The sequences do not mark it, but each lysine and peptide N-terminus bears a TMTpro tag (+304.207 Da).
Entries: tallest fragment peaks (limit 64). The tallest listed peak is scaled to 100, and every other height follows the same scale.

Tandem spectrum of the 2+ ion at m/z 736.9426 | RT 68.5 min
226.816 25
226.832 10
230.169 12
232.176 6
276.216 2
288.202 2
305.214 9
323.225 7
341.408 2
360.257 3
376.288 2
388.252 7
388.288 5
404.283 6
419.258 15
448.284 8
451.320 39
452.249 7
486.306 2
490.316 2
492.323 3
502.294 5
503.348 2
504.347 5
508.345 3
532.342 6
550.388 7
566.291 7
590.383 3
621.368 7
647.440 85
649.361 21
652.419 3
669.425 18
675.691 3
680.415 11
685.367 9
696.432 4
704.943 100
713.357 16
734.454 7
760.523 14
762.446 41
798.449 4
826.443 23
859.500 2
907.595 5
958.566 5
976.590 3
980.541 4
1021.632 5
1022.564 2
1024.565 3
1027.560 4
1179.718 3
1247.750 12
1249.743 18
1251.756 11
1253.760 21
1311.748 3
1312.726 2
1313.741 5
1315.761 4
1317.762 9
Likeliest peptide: M[Oxidation]NFLPVK
Estimated confidence: secure, 99%
PTMs: oxidation on M1; Error: -0.8 ppm; Matched intensity: 58%; Bonds covered: 6 of 6
Labelled peaks: 451.320: y1 | 550.388: y2 | 647.440: y3 | 760.523: y4 | 907.595: y5 | 1021.632: y6 | 452.249: b1 | 566.291: b2 | 713.357: b3 | 826.443: b4 | 1022.564: b6 | 502.294: b2-CH4SO | 649.361: b3-CH4SO | 762.446: b4-CH4SO | 859.500: b5-CH4SO | 958.566: b6-CH4SO | 685.367: a3 | 798.449: a4 | 704.943: parent-CH4SO++ | 305.214: tag ion

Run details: Cleavage enzyme: trypsin. Spectra from Orbitrap Fusion Lumos.